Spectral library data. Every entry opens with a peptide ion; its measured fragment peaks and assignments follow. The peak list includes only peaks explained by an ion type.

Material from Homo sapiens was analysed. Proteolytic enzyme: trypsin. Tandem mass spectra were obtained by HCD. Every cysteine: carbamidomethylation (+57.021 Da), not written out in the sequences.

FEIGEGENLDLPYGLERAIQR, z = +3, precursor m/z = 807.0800
120.081	43	imm. F
136.076	11	imm. Y
171.114	4	int. IG
175.120	9	y1
187.072	9	int. GE
244.093	5	int. EN
249.124	44	a2
277.119	48	b2
300.156	4	int. EIG
301.116	1	int. GEN
487.300	5	y4
593.328	2	y10-NH3^2
601.838	21	y10^2
643.404	4	y5
649.376	4	y11-H2O^2
649.868	5	y11-NH3^2
658.380	100	y11^2
715.893	17	y12^2
820.947	1	y14-NH3^2
821.455	2	y14-NH3^2 13C
829.457	16	y14^2
829.961	18	y14^2 13C
893.972	6	y15^2
913.978	3	y16-NH3^2
922.490	44	y16^2
925.520	3	y8-NH3
978.009	4	y17-H2O^2
987.012	9	y17^2
1006.525	1	y18-H2O^2
1015.523	49	y18^2
1072.064	23	y19^2
1088.595	1	y9-NH3
1136.592	5	y20^2
1185.644	11	y10-NH3
1202.666	3	y10
1315.760	4	y11
Probability: 99%

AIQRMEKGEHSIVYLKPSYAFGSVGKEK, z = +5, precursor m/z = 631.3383
110.072	10	imm. H
120.081	95	imm. F
129.103	96	y1-H2O
136.076	53	imm. Y
157.098	18	int. VG
157.134	28	a2
185.093	18	int. PS
186.124	30	int. KG
258.145	21	y2-H2O
276.157	14	y2
280.675	11	y5^2
315.166	12	int. EKG
330.146	24	int. PSY-H2O
348.156	21	int. PSY
352.702	18	y7^2
419.194	27	int. PSYA
426.234	13	y8^2
443.264	13	y4-H2O
461.274	88	y4
560.343	43	y5
590.800	35	b10^2
625.312	19	b11-H2O^2
634.317	34	b11^2
635.328	42	y12^2
647.374	38	y6
681.851	19	b12-H2O^2
686.383	17	y7-H2O
690.858	37	b12^2
704.396	100	y7
729.374	31	b6
731.385	16	b13-H2O^2
740.394	56	b13^2
768.078	13	b20^3
812.917	15	b14-H2O^2
821.926	61	b14^2
851.465	36	y8
857.467	11	b7
869.468	11	b15-H2O^2
869.960	15	b15-NH3^2
878.468	71	b15^2
886.985	29	y16^2
922.502	17	y9
942.521	13	b16^2
978.038	11	y18-H2O^2
1269.656	20	y12
Probability: 99%